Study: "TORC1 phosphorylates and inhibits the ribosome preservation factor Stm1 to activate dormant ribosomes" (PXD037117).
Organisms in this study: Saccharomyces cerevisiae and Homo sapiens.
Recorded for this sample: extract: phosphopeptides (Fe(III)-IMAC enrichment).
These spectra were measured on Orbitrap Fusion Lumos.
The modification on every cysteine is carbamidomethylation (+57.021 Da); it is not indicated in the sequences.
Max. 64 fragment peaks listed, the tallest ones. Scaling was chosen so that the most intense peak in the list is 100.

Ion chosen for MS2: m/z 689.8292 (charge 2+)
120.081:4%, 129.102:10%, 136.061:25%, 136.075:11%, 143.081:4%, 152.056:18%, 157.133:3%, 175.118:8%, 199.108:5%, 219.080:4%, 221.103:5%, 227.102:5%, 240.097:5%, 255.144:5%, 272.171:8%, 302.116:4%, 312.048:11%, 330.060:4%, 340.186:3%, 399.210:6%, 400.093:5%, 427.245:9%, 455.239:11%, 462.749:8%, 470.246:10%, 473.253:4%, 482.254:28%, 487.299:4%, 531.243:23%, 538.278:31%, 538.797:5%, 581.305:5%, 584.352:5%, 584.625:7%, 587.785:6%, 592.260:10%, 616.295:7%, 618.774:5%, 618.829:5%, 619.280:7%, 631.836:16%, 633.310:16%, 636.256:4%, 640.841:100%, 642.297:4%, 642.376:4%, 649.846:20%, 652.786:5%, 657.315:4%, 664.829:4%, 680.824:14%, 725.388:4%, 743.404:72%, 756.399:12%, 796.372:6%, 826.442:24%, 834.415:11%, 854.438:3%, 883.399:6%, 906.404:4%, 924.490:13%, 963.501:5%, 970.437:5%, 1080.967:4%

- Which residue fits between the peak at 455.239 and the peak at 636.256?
  The match is threonine (T) with phosphorylation: gap 181.017, residue mass 181.014.

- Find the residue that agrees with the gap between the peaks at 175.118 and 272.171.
  It works out to 97.053, which fits proline (P) (residue mass 97.053).

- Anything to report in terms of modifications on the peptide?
  Yes, specifically phosphorylation on T5.

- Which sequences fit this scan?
  FGLHT(+79.97)PTTATPR [0.99]

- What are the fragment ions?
  y1 +R at 175.118; y2 +P at 272.171; y7 at 743.404; y9++ +HT(+79.97) at 531.243; y10++ +L at 587.785; y11++ +G at 616.295; b4 at 455.239; b5 +T(+79.97) at 636.256; y2-NH3 at 255.144; y7-H2O at 725.388; y8-H3PO4 at 826.442; y8-H2O at 906.404; y9-H3PO4 at 963.501; y9-H3PO4++ at 482.254; y10-H3PO4++ at 538.797; b5-H3PO4 at 538.278; a4 at 427.245; p-H3PO4++ at 640.841; p-H2O++ at 680.824; internal PT at 199.108; immonium F at 120.081

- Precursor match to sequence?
  That is an error of -0.3 ppm, since the calculated m/z is 689.8294.

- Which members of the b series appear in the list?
  b4 and b5.

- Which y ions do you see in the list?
  y1, y2, y7, y9, y10 and y11.